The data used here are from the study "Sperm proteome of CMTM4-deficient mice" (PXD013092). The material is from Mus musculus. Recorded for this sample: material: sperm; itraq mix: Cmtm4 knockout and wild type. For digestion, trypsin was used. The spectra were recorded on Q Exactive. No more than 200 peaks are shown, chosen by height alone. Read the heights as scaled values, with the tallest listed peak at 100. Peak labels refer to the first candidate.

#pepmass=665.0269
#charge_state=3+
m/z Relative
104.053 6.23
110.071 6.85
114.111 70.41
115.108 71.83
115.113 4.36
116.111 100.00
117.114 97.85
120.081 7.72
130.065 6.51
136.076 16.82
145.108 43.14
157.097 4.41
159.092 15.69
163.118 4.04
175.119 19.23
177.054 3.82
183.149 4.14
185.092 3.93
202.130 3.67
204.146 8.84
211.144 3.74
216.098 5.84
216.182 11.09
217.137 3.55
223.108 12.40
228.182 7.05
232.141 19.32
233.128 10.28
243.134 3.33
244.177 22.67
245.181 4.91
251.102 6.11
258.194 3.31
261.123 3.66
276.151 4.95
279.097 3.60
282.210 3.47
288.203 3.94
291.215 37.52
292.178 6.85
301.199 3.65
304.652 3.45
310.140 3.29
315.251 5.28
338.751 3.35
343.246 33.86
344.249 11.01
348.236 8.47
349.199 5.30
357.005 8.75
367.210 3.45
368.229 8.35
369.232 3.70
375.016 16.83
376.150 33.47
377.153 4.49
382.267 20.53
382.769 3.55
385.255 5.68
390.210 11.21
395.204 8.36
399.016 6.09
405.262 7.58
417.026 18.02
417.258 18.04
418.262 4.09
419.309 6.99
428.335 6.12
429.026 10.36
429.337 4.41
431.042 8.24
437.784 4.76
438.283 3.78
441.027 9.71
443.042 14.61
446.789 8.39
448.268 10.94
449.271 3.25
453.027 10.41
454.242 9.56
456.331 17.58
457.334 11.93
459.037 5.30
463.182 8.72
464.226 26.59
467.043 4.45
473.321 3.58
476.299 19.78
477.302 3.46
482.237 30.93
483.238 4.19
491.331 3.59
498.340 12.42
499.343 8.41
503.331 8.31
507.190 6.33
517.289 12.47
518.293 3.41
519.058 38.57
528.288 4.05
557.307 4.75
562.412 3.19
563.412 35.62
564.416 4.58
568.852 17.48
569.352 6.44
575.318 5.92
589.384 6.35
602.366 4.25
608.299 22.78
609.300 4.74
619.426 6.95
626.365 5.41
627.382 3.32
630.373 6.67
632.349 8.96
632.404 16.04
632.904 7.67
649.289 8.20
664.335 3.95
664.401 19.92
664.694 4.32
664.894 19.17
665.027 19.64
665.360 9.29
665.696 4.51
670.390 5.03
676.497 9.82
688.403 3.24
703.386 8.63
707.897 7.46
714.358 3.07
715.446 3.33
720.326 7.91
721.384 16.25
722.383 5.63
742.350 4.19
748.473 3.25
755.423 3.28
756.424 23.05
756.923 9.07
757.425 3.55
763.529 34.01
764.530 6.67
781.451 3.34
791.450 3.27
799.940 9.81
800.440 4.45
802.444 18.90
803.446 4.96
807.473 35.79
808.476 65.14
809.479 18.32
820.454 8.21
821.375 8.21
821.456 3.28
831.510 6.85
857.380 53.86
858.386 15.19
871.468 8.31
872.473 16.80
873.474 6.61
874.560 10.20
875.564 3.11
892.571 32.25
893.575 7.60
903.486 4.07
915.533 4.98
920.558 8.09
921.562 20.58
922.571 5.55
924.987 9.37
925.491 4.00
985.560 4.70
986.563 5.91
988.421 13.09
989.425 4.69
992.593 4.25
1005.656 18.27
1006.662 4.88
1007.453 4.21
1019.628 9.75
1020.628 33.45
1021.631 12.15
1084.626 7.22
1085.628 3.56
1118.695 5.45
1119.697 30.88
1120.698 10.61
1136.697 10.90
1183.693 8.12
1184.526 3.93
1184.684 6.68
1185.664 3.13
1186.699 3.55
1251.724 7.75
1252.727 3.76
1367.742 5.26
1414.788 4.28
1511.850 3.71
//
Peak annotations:
ion	m/z
y(1) +K(itraq4)	291.22
y(2) +K(itraq4)	563.41
y(2) 2+	282.21
y(3) +I	676.50
y(3) 2+	338.75
y(4) +S	763.53
y(4) 2+	382.27
y(5) +E	892.57
y(5) 2+	446.79
y(6) +L	1005.66
y(6) 2+	503.33
y(7) +M	1136.70
y(7) 2+	568.85
y(8) +D	1251.72
y(8) 2+	626.37
y(9) +Y	1414.79
y(9) 2+	707.90
y(10) +P	1511.85
y(10) 2+	756.42
y(11) 2+ +S	799.94
b(1) +(itraq4)-S	232.14
b(2) +Y	395.20
b(3) +S	482.24
b(5) +PY	742.35
b(6) +D	857.38
b(7) +M	988.42
y(5)-H2O	874.56
y(5)-H2O 2+	437.78
y(7)-H2O	1118.70
y(12)-H2O 2+	872.47
b(3)-H2O	464.23
a(1)	204.15
a(2)	367.21
a(3)	454.24
a(5)	714.36
parent 3+	665.03
int. PYD	376.15
int. SPYD	463.18
int. SIK(itraq4)	473.32
int. PYDM	507.19
int. ESIK(itraq4)	602.37
imm. M	104.05
imm. Y	136.08
whole tag	145.11
reporter ion	114.11
reporter ion	115.11
reporter ion	115.11
reporter ion	116.11
reporter ion	117.11
int. PYD 13C	377.15
y(4) 2+ 13C	382.77
y(5)-H2O 2+ 13C	438.28
b(3) 13C	483.24
y(2) 13C	564.42
y(7) 2+ 13C	569.35
parent 3+ 13C	665.36
parent 3+ 13C2	665.70
y(10) 2+ 13C	756.92
y(10) 2+ 13C2	757.43
y(4) 13C	764.53
y(11) 2+ 13C	800.44
b(6) 13C	858.39
y(5)-H2O 13C	875.56
y(5) 13C	893.58
b(7) 13C	989.43
y(6) 13C	1006.66
y(8) 13C	1252.73
Possible sequences:
1. (itraq4)-SYSPYDMLESIK(itraq4)K(itraq4)	99%
PTMs: an iTRAQ 4-plex tag on the N-terminus, an iTRAQ 4-plex tag on K12 and an iTRAQ 4-plex tag on K13; Chemical formula: C82[13C]9H145N18[15N]3O26S; Precursor error: -0.7 ppm; Matched intensity: 48%; Bonds covered: 12 of 12; Organism: Mus musculus; Precursor neutral mass: 1992.059 Da